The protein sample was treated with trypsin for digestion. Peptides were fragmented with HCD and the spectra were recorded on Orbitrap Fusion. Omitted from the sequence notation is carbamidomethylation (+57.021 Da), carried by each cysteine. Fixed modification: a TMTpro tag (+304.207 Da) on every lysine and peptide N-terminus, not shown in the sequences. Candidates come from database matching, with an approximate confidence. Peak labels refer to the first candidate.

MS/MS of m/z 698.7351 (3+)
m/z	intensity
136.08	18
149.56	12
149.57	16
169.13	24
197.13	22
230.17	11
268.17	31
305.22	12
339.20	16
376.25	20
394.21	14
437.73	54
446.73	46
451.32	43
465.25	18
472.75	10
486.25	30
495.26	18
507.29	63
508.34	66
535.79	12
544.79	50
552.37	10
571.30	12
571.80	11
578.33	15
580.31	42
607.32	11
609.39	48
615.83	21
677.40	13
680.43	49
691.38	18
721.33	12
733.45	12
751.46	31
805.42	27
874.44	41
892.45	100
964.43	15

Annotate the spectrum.
ion	m/z
y1	451.32
y2	508.34
y3	609.39
y4	680.43
y5	751.46
b1	376.25
b2	507.29
b4	691.38
b5	805.42
b6	892.45
y5-18	733.45
b6-18	874.44
internal PV-28	169.13
internal PV	197.13
internal PVA	268.17
internal PVAA	339.20
cleaved tag	305.22

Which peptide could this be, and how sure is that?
{"AMPSNSPVAALAATGK": "99%"}